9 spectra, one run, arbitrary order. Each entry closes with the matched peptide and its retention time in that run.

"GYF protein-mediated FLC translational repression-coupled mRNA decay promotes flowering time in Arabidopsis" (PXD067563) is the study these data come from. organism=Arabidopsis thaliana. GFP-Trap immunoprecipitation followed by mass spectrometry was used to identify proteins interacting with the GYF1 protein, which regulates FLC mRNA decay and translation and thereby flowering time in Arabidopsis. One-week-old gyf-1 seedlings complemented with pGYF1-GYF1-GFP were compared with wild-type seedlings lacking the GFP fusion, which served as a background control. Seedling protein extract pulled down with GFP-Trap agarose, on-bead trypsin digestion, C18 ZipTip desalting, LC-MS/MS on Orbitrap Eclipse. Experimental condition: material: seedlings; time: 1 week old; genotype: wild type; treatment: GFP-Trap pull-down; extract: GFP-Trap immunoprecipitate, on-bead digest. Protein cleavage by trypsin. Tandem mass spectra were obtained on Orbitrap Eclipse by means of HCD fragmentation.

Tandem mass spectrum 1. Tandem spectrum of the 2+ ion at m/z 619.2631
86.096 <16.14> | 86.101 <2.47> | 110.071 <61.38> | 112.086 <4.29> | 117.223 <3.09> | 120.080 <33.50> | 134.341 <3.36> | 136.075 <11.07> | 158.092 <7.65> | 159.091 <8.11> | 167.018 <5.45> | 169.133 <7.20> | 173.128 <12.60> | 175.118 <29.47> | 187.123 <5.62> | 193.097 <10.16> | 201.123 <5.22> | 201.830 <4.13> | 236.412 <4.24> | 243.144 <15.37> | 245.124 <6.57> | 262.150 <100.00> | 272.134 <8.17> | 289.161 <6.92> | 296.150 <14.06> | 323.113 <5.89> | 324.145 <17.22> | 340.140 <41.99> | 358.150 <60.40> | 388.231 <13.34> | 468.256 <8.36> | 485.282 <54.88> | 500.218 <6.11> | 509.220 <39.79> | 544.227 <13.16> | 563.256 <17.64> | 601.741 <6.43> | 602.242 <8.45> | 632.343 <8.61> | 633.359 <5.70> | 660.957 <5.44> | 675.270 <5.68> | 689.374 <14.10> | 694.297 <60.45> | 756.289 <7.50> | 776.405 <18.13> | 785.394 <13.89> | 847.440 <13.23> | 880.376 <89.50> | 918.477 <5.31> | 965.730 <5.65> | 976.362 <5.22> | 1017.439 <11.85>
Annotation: 110.071 H immonium, 112.086 R-NH3 immonium, 136.075 Y immonium, 158.092 y(1)-NH3, 159.091 W immonium, 175.118 y(1), 193.097 a(2), 245.124 y(2)-NH3, 262.150 y(2), 296.150 internal-HW-CO, 324.145 internal-HW, 340.140 b(3)-H2O, 358.150 b(3), 500.218 y(7)-H2O^2, 509.220 y(7)^2, 544.227 b(4), 563.256 y(4), 675.270 b(5), 694.297 y(5), 880.376 y(6), 1017.439 y(7)
Top hit: GYHWMWDSR, 99%
Elution time: 45.9 minutes

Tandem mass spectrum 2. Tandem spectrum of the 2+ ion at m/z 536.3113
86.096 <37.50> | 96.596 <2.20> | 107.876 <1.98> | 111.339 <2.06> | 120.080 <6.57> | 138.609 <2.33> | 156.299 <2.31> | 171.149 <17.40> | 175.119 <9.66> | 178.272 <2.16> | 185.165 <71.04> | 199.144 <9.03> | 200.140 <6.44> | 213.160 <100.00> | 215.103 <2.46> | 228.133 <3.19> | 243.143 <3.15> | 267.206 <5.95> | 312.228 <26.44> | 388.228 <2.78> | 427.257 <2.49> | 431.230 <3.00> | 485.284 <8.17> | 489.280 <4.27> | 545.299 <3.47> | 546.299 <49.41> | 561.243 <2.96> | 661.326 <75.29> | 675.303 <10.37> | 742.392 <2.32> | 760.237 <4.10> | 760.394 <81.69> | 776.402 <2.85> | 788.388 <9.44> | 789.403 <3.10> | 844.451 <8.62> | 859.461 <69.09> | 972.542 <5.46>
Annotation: 86.096 L/I immonium, 171.149 internal-VV-CO, 175.119 y(1), 185.165 a(2), 199.144 internal-VV, 213.160 b(2), 215.103 internal-VD, 312.228 b(3), 427.257 internal-LVVD, 489.280 y(5), 546.299 y(6), 661.326 y(7), 760.394 y(8), 859.461 y(9), 972.542 y(10)
Top hit: VLVVDGGGSLR, 99%
Elution time: 35.4 minutes

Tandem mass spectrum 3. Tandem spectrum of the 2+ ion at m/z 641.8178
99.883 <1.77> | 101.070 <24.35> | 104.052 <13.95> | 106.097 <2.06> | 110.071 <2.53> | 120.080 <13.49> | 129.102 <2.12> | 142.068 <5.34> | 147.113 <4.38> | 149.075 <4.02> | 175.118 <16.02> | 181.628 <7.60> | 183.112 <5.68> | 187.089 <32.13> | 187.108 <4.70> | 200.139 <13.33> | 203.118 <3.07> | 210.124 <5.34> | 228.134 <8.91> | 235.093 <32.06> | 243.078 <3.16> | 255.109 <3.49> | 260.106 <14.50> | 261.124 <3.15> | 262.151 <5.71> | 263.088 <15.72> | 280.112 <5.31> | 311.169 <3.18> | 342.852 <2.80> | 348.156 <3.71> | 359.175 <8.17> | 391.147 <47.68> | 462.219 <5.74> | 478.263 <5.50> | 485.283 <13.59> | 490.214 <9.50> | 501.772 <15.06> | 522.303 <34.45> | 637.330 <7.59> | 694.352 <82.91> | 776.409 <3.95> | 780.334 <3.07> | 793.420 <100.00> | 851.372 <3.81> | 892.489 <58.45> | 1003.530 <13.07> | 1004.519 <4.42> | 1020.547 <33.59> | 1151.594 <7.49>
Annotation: 101.070 Q immonium, 104.052 M immonium, 120.080 F immonium, 175.118 y(1), 200.139 internal-QV-CO, 228.134 internal-QV, 235.093 a(2), 260.106 internal-MQ, 262.151 y(2), 263.088 b(2), 359.175 internal-MQV, 391.147 b(3), 462.219 a(4), 490.214 b(4), 501.772 y(9)-H2O^2, 522.303 y(4), 637.330 y(5), 694.352 y(6), 793.420 y(7), 892.489 y(8), 1003.530 y(9)-NH3, 1020.547 y(9), 1151.594 y(10)
Top hit: MMQVVGDFISR, 99%
Elution time: 57.8 minutes

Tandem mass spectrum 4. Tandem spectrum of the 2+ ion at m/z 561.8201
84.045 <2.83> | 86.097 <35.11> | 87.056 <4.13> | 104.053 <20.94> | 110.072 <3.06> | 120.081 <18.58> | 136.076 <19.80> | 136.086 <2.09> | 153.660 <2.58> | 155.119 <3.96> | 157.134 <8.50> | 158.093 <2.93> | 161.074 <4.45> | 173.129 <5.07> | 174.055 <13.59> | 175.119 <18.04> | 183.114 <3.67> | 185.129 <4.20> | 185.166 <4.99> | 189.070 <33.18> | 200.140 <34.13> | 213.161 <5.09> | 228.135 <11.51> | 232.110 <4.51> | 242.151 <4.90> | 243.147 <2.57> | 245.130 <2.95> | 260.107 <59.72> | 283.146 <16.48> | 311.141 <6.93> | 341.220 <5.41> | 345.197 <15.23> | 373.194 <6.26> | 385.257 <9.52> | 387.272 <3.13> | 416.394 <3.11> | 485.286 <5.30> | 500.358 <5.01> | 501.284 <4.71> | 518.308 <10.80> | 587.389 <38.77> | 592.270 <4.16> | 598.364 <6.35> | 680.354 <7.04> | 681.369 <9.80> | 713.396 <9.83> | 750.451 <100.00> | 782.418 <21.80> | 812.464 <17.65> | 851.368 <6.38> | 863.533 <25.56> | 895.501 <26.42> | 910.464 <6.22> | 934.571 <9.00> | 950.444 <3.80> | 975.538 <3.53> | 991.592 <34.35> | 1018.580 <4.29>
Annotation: 86.097 L/I immonium, 104.053 M immonium, 136.076 Y immonium, 157.134 internal-AI-CO, 158.093 y(1)-NH3, 161.074 a(2), 175.119 y(1), 185.129 internal-AI, 185.166 internal-IV-CO, 189.070 b(2), 213.161 internal-IV, 232.110 a(3), 242.151 internal-GAI, 260.107 b(3), 345.197 a(4), 373.194 b(4), 387.272 y(3), 500.358 y(4), 587.389 y(5), 750.451 y(6), 863.533 y(7), 934.571 y(8), 991.592 y(9)
Top hit: MGAIYSLIVR, 99%
Elution time: 61.5 minutes

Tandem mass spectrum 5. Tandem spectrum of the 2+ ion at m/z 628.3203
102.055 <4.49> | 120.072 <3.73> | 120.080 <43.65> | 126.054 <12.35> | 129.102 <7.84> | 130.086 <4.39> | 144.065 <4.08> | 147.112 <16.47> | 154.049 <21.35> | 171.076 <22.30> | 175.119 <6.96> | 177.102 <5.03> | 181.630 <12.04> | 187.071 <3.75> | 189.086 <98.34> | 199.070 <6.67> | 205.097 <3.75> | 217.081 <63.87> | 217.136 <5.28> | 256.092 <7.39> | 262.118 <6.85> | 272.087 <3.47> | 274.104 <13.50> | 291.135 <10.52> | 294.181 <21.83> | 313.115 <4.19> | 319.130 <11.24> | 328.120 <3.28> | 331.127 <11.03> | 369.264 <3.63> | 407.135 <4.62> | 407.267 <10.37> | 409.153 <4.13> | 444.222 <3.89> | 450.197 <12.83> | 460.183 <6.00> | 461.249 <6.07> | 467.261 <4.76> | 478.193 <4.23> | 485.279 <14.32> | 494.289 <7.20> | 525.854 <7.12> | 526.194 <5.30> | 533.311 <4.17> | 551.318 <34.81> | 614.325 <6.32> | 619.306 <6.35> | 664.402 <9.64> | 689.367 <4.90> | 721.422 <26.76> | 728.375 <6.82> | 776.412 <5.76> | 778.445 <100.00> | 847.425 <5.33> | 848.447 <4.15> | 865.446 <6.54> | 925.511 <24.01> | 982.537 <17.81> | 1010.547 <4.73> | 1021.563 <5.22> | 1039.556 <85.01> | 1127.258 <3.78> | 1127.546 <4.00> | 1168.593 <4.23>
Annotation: 102.055 E immonium, 120.080 F immonium, 129.102 y(1)-H2O, 130.086 y(1)-NH3, 147.112 y(1), 177.102 internal-GF-CO, 187.071 internal-EG, 189.086 a(2), 199.070 b(2)-H2O, 205.097 internal-GF, 217.081 b(2), 256.092 b(3)-H2O, 262.118 internal-GGF, 274.104 b(3), 294.181 y(2), 313.115 b(4)-H2O, 331.127 b(4), 407.267 y(3), 450.197 a(5), 460.183 b(5)-H2O, 478.193 b(5), 494.289 y(4), 533.311 y(5)-H2O, 551.318 y(5), 619.306 precursor-H2O^2, 664.402 y(6), 721.422 y(7), 778.445 y(8), 925.511 y(9), 982.537 y(10), 1039.556 y(11), 1168.593 y(12)
Top hit: SEGGFGGLGSLFK, 99%
Elution time: 66.2 minutes

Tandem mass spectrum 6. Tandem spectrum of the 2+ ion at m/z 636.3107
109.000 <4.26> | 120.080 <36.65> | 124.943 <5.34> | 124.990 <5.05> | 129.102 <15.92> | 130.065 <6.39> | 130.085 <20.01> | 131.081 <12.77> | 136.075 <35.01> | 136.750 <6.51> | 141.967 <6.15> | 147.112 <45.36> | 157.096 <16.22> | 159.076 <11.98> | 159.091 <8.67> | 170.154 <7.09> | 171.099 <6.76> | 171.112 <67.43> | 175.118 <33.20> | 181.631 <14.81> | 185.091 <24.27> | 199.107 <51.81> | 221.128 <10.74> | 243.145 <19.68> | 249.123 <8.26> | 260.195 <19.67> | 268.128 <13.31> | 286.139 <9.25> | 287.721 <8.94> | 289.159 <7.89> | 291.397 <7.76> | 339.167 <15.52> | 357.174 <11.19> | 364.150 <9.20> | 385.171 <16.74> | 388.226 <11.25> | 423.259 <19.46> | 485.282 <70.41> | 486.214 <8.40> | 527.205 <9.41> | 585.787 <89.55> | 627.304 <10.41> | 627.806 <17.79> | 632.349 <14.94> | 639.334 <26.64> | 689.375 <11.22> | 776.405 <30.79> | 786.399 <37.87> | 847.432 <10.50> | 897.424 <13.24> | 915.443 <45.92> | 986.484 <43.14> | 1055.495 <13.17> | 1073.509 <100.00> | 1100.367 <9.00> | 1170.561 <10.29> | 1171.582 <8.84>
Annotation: 120.080 F immonium, 129.102 y(1)-H2O, 130.085 y(1)-NH3, 131.081 internal-SA-CO, 136.075 Y immonium, 147.112 y(1), 157.096 internal-PS-CO, 159.076 internal-SA, 171.112 a(2), 185.091 internal-PS, 199.107 b(2), 260.195 y(2), 268.128 b(3)-H2O, 286.139 b(3), 339.167 b(4)-H2O, 357.174 b(4), 364.150 internal-EFS, 385.171 internal-PSAE, 423.259 y(3), 486.214 b(5), 585.787 y(10)^2, 627.304 precursor-H2O^2, 639.334 y(5), 786.399 y(6), 897.424 y(7)-H2O, 915.443 y(7), 986.484 y(8), 1055.495 y(9)-H2O, 1073.509 y(9), 1170.561 y(10)
Top hit: TPSAEFSEYIK, 99%
Elution time: 45.8 minutes

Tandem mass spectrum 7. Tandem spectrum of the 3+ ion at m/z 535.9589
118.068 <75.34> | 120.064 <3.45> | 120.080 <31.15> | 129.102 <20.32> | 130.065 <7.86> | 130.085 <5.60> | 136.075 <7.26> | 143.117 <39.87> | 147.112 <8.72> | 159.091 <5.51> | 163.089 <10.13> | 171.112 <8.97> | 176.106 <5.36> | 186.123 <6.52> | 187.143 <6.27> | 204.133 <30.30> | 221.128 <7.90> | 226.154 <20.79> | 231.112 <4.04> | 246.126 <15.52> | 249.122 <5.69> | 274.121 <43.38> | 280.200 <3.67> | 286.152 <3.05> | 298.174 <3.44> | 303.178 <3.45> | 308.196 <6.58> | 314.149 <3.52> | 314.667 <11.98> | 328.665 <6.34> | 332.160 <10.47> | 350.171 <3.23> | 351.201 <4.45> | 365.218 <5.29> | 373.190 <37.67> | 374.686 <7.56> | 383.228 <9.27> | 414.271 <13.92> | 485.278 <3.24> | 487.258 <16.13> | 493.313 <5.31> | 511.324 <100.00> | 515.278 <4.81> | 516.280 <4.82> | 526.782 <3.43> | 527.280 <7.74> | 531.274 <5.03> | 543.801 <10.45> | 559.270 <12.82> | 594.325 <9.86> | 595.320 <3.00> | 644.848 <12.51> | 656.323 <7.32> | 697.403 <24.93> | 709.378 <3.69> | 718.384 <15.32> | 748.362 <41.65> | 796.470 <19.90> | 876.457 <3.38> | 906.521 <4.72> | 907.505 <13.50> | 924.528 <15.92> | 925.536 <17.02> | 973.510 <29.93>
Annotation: 120.080 F immonium, 129.102 y(1)-H2O, 130.085 y(1)-NH3, 143.117 a(2), 147.112 y(1), 171.112 b(2), 176.106 y(3)^2, 186.123 y(2)-H2O, 204.133 y(2), 332.160 internal-FTT-H2O, 350.171 internal-FTT, 351.201 y(3), 374.686 y(8)^2, 487.258 y(10)^2, 543.801 y(11)^2, 594.325 y(12)^2, 644.848 y(13)^2, 709.378 y(14)-H2O^2, 718.384 y(14)^2, 748.362 y(8), 876.457 y(9), 973.510 y(10)
Top hit: GIFTTLPKPGGGEFGK, 99%
Elution time: 51.8 minutes

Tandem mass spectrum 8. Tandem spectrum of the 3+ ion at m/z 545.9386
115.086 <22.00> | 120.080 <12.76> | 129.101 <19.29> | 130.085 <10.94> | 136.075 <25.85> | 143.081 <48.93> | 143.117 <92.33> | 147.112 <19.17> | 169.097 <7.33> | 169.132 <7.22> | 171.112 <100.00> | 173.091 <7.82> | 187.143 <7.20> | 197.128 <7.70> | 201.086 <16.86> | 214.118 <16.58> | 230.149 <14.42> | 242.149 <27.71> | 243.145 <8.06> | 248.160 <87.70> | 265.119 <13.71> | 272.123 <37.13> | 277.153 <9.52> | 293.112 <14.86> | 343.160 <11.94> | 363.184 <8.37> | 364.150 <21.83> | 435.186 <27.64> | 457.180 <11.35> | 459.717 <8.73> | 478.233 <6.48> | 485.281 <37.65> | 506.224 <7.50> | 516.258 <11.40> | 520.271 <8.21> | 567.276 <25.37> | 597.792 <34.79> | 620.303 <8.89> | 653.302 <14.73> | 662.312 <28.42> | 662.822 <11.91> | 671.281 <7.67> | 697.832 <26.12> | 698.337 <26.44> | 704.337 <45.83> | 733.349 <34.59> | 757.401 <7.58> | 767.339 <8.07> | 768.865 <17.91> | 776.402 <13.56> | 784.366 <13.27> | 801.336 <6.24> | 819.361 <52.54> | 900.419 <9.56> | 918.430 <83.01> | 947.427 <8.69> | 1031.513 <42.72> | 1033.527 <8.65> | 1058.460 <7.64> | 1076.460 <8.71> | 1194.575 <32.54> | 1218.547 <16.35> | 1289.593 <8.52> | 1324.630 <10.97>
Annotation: 115.086 internal-AA-CO, 120.080 F immonium, 129.101 y(1)-H2O, 130.085 y(1)-NH3, 136.075 Y immonium, 143.081 internal-AA, 143.117 a(2), 147.112 y(1), 171.112 b(2), 173.091 y(3)-H2O^2, 201.086 internal-AE, 214.118 internal-AAA, 230.149 y(2)-H2O, 242.149 b(3), 248.160 y(2), 265.119 internal-EY-CO, 272.123 internal-AAE, 277.153 internal-YI, 293.112 internal-EY, 343.160 internal-AAAE, 363.184 y(3), 364.150 internal-AEY, 435.186 internal-AAEY, 457.180 internal-DHGF, 459.717 y(8)^2, 516.258 y(9)^2, 567.276 y(5), 597.792 y(10)^2, 653.302 y(11)-H2O^2, 662.312 y(11)^2, 697.832 y(12)^2, 698.337 y(12)^2 isotope, 704.337 y(6), 733.349 y(13)^2, 768.865 y(14)^2, 819.361 y(7), 900.419 y(8)-H2O, 918.430 y(8), 1031.513 y(9), 1194.575 y(10)
Top hit: VAAAEYIVDHGFDTK, 99%
Elution time: 48.3 minutes

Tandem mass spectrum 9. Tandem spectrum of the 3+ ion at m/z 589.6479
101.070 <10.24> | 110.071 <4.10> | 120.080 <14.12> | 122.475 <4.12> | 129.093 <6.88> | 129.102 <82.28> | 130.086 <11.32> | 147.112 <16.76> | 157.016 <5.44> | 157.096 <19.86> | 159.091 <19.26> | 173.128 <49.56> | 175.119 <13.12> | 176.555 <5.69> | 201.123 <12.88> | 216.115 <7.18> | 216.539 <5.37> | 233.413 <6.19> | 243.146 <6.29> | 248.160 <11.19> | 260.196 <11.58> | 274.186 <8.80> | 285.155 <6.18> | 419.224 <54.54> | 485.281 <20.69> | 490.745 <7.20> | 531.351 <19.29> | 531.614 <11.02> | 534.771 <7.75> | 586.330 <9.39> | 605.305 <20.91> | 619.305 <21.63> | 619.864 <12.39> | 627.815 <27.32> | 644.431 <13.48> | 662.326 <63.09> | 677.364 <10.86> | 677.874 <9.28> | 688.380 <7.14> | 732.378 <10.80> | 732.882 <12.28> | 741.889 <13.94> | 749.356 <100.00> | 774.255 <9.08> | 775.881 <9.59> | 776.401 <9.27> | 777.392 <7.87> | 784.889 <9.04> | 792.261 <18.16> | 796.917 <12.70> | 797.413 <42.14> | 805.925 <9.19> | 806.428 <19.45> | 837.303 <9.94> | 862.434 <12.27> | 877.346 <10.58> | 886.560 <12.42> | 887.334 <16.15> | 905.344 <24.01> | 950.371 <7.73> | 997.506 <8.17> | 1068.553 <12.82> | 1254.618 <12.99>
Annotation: 101.070 Q immonium, 110.071 H immonium, 129.102 a(2), 130.086 y(1)-NH3, 147.112 y(1), 157.096 b(2), 260.196 y(2), 285.155 b(3), 531.351 y(5), 619.864 y(11)^2, 644.431 y(6), 677.364 y(12)^2, 732.882 y(13)-H2O^2, 741.889 y(13)^2, 796.917 y(14)-H2O^2, 797.413 y(14)-NH3^2, 805.925 y(14)^2, 886.560 y(8)
Top hit: GVQEDSHQEIISALIK, 99%
Elution time: 52.1 minutes